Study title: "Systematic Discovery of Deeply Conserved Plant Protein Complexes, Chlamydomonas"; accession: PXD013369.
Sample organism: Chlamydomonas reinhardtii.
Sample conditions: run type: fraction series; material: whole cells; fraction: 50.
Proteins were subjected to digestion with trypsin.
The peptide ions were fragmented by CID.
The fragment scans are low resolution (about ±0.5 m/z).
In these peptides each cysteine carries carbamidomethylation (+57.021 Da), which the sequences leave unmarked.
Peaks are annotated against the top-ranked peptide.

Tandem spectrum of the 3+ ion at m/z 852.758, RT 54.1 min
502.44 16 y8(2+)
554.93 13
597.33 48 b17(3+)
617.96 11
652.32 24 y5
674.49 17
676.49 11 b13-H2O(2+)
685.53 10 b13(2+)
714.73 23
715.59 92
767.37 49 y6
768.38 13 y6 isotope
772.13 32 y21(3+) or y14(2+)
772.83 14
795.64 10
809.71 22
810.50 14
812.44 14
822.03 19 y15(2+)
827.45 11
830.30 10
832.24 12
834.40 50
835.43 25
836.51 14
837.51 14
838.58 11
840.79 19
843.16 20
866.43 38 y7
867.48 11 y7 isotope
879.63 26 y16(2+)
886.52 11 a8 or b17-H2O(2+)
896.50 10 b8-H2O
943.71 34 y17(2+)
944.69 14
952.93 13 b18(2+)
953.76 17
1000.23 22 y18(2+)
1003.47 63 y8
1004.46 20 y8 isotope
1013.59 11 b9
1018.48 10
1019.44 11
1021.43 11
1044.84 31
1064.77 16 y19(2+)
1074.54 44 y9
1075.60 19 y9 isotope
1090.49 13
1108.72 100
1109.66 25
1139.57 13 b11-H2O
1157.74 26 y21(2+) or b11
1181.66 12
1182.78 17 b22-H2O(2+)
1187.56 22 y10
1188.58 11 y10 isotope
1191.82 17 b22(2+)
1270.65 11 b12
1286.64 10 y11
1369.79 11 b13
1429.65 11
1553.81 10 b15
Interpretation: ELGEELKDVGSIVIAHVDCTTDR 0.99
Modifications: only the fixed ones; Elemental formula: C107H178N30O40S; Explained intensity: 51%; Bond coverage: 14 of 22; Stretches of unproven order: E1-E4, G10-I12, C19-D22